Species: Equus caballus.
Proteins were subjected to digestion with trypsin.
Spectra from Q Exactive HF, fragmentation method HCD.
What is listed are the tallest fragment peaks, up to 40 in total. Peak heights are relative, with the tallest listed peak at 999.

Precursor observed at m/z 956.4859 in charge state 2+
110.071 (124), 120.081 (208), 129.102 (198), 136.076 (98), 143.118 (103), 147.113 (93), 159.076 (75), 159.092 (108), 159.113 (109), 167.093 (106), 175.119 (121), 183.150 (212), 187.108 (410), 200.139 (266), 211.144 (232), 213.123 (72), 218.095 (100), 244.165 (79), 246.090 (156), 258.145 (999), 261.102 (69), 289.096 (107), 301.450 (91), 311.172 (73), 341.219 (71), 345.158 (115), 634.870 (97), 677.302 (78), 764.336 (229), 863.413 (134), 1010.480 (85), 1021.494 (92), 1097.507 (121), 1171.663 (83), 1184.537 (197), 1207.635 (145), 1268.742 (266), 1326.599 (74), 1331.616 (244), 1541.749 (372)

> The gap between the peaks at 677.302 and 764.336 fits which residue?
That is a gap of 87.034, so it matches serine (S) (residue mass 87.032).

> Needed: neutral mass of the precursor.
Multiplying (m/z − 1.00728) by 2 gives a neutral mass of 1910.957 Da.

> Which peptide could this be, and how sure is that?
SVALPIFSSFVSSQDEAK
Confidence: 0.99
Not ruled out: -

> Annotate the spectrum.
b3 (258.15); b2 (187.11); y14 (1541.75); y2-H2O (200.14); y12 (1331.62); LP internal (211.14); y7 (764.34); LP-CO internal (183.15); imm(F) (120.08); y1-H2O (129.10); y11 (1184.54); y8 (863.41); y10 (1097.51); a2 (159.11); y1 (147.11); y9 (1010.48); y6 (677.30)

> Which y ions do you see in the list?
y1, y6, y7, y8, y9, y10, y11, y12 and y14.